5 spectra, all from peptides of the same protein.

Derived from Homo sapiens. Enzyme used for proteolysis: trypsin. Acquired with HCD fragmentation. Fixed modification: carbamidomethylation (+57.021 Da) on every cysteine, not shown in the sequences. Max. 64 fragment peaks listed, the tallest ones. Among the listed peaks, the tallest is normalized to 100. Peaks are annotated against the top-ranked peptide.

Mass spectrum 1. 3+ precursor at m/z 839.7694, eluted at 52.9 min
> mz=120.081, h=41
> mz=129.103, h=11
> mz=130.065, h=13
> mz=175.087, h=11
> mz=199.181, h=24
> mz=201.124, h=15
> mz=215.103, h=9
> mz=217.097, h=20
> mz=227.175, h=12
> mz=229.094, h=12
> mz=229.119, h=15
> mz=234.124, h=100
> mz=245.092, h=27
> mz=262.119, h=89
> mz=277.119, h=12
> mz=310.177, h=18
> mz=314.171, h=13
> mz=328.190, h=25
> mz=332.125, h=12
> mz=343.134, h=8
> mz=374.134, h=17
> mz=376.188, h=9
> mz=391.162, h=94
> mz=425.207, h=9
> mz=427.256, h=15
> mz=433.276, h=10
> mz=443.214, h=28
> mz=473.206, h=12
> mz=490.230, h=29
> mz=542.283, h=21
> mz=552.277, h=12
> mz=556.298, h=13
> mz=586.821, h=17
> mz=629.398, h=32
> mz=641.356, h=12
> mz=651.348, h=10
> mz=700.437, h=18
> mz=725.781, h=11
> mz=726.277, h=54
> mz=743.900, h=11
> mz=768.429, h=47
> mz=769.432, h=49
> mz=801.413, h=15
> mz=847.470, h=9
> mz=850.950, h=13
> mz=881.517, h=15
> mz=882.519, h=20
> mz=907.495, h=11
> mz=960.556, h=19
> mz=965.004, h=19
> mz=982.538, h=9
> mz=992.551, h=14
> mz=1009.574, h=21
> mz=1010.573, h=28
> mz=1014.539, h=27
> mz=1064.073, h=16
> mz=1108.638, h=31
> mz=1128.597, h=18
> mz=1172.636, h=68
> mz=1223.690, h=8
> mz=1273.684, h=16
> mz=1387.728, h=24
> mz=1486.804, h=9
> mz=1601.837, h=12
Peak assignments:
433.28 → y4
629.40 → y6 +PV
700.44 → y7 +A
847.47 → y8 +M(+15.99)
960.56 → y9 +L
1172.64 → y11 +PD
586.82 → y11++
1273.68 → y12 +T
1387.73 → y13 +N
1486.80 → y14 +V
743.90 → y14++
801.41 → y15++ +D
850.95 → y16++ +V
907.50 → y17++ +L
965.00 → y18++ +D
1014.54 → y19++ +V
1064.07 → y20++ +V
1128.60 → y21++ +E
262.12 → b2 +NF
391.16 → b3 +E
490.23 → b4 +V
129.10 → y1-H2O
1108.64 → y11-CH4SO
982.54 → y19-CH4SO++
245.09 → b2-NH3
374.13 → b3-NH3
473.21 → b4-NH3
234.12 → a2
201.12 → int EV-CO
215.10 → int VD
229.12 → int EV
277.12 → int FE
314.17 → int VVD
376.19 → int FEV
427.26 → int VVDL
443.21 → int EVVD
120.08 → immonium F
Rank 1: NFEVVDLVDVNTPDLM(+15.99)APVSAKK
Confidence: 99%
Alternative assignments: none in contention

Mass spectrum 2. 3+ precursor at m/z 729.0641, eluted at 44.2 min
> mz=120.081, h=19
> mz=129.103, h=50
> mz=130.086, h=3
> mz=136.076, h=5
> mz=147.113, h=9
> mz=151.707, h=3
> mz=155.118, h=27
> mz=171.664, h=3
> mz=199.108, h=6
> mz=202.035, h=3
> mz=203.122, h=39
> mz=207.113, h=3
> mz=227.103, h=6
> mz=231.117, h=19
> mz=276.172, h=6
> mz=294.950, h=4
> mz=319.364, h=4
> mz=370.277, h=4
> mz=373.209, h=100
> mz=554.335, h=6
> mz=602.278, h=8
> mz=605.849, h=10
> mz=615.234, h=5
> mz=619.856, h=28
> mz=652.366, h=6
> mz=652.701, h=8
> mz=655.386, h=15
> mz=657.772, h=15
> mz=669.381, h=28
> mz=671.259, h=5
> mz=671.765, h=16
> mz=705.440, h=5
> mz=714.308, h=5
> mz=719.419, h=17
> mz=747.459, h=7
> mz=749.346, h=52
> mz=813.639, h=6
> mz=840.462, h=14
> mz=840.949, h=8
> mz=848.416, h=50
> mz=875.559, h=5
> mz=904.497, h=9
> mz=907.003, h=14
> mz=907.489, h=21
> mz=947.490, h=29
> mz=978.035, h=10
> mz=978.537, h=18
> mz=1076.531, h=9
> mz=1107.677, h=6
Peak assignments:
147.11 → y1 +K
373.21 → y3 +PE
602.28 → y5 +ND
749.35 → y6 +F
848.42 → y7 +V
947.49 → y8 +V
1076.53 → y9 +E
840.46 → y14++
904.50 → y15++ +K
978.04 → y16++ +F
231.12 → b2 +VM
747.46 → b6
875.56 → b7 +K
619.86 → b10++ +SFE
669.38 → b11++ +V
907.00 → b15++
129.10 → y1-H2O
130.09 → y1-NH3
203.12 → a2
199.11 → int PE-CO
227.10 → int PE
276.17 → int FK
120.08 → immonium F
978.54 → y16++ isotope
Rank 1: VMFKKIKSFEVVFNDPEK
Confidence: 99%
Alternative assignments: none in contention

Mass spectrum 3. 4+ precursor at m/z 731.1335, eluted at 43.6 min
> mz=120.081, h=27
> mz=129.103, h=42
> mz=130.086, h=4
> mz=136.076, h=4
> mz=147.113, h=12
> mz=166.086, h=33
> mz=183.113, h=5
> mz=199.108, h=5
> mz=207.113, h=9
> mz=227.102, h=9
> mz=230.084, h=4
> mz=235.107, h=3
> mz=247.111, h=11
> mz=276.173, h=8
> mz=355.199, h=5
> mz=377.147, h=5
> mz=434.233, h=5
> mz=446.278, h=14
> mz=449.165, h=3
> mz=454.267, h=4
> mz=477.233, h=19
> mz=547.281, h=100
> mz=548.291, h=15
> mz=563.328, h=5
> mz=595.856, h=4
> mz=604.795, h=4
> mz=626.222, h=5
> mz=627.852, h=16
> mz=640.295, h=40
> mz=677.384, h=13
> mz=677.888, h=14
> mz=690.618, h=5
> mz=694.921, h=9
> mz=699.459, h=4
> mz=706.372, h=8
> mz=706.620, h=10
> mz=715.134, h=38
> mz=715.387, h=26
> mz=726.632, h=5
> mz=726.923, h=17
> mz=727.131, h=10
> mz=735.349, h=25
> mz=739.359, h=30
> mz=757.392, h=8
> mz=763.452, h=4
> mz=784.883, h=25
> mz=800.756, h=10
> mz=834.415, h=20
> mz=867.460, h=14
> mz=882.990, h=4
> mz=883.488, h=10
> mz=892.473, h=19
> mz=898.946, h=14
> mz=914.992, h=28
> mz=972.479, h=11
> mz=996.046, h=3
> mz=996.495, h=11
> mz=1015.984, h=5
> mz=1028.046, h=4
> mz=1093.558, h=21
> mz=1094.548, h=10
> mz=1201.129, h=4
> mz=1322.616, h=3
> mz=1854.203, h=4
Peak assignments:
147.11 → y1 +K
477.23 → y5
640.30 → y6 +Y
739.36 → y7 +V
867.46 → y8 +K
434.23 → y8++
996.50 → y9 +E
1093.56 → y10 +P
547.28 → y10++
604.80 → y11++ +D
1322.62 → y12 +N
735.35 → y13++ +F
784.88 → y14++ +V
834.42 → y15++ +V
898.95 → y16++ +E
972.48 → y17++ +F
1015.98 → y18++ +S
800.76 → y21+++ +KIK
892.47 → y23+++ +FK
706.37 → y24++++ +M(+15.99)
247.11 → b2 +VM(+15.99)
763.45 → b6
446.28 → b7++ +K
563.33 → b9++ +SF
627.85 → b10++ +E
677.38 → b11++ +V
726.92 → b12++ +V
914.99 → b15++ +FND
1028.05 → b17++ +PE
129.10 → y1-H2O
130.09 → y1-NH3
183.11 → b2-CH4SO
699.46 → b6-CH4SO
715.13 → p-CH4SO++++
726.63 → p-H2O++++
199.11 → int PE-CO
207.11 → int SF-CO
227.10 → int PE
235.11 → int SF
276.17 → int FK
355.20 → int PEK
377.15 → int FND
454.27 → int PEKV
120.08 → immonium F
136.08 → immonium Y
677.89 → b11++ isotope
706.62 → y24++++ isotope
715.39 → p-CH4SO++++ isotope
Rank 1: VM(+15.99)FKKIKSFEVVFNDPEKVYGSGEK
Confidence: 99%
Alternative assignments: none in contention

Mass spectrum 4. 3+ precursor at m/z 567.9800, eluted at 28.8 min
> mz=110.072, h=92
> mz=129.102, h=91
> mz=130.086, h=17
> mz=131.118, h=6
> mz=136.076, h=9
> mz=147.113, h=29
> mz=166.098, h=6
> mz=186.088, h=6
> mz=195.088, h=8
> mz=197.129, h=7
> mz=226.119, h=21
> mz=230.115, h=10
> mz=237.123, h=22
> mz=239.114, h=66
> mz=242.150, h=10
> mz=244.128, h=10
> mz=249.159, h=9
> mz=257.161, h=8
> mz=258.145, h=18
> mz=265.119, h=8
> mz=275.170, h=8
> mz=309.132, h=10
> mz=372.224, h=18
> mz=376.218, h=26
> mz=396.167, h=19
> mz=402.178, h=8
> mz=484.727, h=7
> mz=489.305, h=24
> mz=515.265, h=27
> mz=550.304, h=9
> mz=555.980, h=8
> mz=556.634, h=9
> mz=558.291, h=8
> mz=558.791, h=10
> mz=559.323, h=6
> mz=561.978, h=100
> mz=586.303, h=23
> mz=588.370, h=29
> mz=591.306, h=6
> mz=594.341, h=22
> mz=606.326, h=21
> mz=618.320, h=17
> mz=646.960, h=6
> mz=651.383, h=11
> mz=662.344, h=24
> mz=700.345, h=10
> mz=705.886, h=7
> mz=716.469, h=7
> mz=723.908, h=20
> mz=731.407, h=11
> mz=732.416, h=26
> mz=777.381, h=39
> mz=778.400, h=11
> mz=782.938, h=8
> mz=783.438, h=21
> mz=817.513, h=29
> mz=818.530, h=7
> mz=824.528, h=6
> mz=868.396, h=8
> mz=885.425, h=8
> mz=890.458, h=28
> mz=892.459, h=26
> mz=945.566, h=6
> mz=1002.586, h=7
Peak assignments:
147.11 → y1 +K
275.17 → y2 +Q
376.22 → y3 +T
489.31 → y4 +L
588.37 → y5 +V
716.47 → y6 +K
817.51 → y7 +T
945.57 → y8 +Q
1002.59 → y9 +G
594.34 → y11++ +AN
732.42 → y13++ +YL
782.94 → y14++ +T
239.11 → b2 +HT
402.18 → b3 +Y
515.27 → b4 +L
586.30 → b5 +A
700.35 → b6 +N
885.43 → b8 +GQ
778.40 → b14++
129.10 → y1-H2O
130.09 → y1-NH3
257.16 → y2-H2O
258.15 → y2-NH3
550.30 → y10-NH3++
723.91 → y13-NH3++
868.40 → b8-NH3
484.73 → b9-H2O++
705.89 → b13-NH3++
561.98 → p-H2O+++
186.09 → int AN
230.12 → int QT
237.12 → int TY-CO
265.12 → int TY
110.07 → immonium H
136.08 → immonium Y
Rank 1: HTYLANGQTKVLTQK
Confidence: 99%
Alternative assignments: none in contention

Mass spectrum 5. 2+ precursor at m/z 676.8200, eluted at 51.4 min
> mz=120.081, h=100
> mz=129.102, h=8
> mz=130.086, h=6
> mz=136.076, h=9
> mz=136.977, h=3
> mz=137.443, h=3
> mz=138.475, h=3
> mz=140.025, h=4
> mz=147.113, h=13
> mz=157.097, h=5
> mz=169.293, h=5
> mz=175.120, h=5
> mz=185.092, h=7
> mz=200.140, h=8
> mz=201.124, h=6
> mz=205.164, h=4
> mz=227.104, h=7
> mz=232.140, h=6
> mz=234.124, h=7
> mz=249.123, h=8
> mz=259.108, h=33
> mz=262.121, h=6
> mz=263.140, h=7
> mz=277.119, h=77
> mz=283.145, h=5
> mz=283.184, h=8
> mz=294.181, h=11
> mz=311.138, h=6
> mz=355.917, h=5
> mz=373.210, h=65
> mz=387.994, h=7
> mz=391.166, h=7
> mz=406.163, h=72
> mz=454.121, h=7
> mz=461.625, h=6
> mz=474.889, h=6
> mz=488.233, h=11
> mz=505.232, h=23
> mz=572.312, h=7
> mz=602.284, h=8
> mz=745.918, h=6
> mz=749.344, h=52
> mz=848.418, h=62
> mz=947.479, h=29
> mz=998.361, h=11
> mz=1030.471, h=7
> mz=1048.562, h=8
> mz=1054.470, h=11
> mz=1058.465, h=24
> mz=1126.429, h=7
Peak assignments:
147.11 → y1 +K
373.21 → y3 +PE
488.23 → y4 +D
602.28 → y5 +N
749.34 → y6 +F
848.42 → y7 +V
947.48 → y8 +V
277.12 → b2 +(+42.01)-SF
406.16 → b3 +E
505.23 → b4 +V
129.10 → y1-H2O
130.09 → y1-NH3
259.11 → b2-H2O
249.12 → a2
227.10 → int PE
234.12 → int FN-CO
262.12 → int FN
120.08 → immonium F
Rank 1: (+42.01)-SFEVVFNDPEK
Confidence: 90%
Alternative assignments: none in contention

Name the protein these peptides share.
Thioredoxin-interacting protein (TXNIP, Q9H3M7).

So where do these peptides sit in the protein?
VMFKKIKSFEVVFNDPEK (2-19), VMFKKIKSFEVVFNDPEKVYGSGEK (2-26), SFEVVFNDPEK (9-19), NFEVVDLVDVNTPDLMAPVSAKK (142-164), HTYLANGQTKVLTQK (219-233).

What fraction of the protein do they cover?
They cover 16% of the protein, 63 of its 391 residues.